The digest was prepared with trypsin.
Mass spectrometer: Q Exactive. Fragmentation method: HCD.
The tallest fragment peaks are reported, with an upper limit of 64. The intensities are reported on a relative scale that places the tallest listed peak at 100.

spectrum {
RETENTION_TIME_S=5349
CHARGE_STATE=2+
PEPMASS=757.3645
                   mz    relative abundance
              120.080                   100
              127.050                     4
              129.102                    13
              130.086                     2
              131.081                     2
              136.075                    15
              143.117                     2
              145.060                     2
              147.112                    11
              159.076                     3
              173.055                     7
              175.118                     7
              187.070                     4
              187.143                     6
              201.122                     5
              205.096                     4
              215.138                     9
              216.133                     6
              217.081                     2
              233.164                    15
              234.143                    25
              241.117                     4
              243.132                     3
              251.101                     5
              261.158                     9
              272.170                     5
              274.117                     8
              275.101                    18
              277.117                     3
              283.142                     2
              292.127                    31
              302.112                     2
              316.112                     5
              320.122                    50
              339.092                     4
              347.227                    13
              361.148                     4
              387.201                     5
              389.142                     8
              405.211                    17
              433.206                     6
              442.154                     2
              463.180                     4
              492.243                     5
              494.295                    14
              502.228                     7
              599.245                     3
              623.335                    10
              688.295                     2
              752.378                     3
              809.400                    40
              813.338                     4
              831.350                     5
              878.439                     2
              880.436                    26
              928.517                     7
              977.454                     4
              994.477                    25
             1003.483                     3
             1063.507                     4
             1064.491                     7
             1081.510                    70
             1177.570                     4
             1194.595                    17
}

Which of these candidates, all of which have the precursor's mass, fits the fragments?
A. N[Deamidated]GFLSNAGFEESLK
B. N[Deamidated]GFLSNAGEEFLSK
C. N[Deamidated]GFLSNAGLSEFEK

B - N[Deamidated]GFLSNAGEEFLSK. Matched b and y ions: 12 for A, 14 for B and 11 for C.

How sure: almost certain
Identified fragments:
m/z 120.080: immonium F
m/z 129.102: y1-18
m/z 130.086: y1-17
m/z 145.060: a2
m/z 147.112: y1
m/z 159.076: GE-28 internal
m/z 173.055: b2
m/z 187.070: GE internal
m/z 201.122: LS internal
m/z 205.096: GF internal
m/z 216.133: y2-18
m/z 233.164: FL-28 internal
m/z 234.143: y2
m/z 261.158: FL internal
m/z 277.117: EF internal
m/z 292.127: a3
m/z 302.112: b3-18
m/z 316.112: GEE internal
m/z 320.122: b3
m/z 347.227: y3
m/z 405.211: a4
m/z 433.206: b4
m/z 463.180: GEEF internal
m/z 494.295: y4
m/z 502.228: b5-18
m/z 623.335: y5
m/z 688.295: b7-17
m/z 752.378: y6
m/z 809.400: y7
m/z 880.436: y8
m/z 977.454: y9-17
m/z 994.477: y9
m/z 1063.507: y10-18
m/z 1064.491: y10-17
m/z 1081.510: y10
m/z 1177.570: y11-17
m/z 1194.595: y11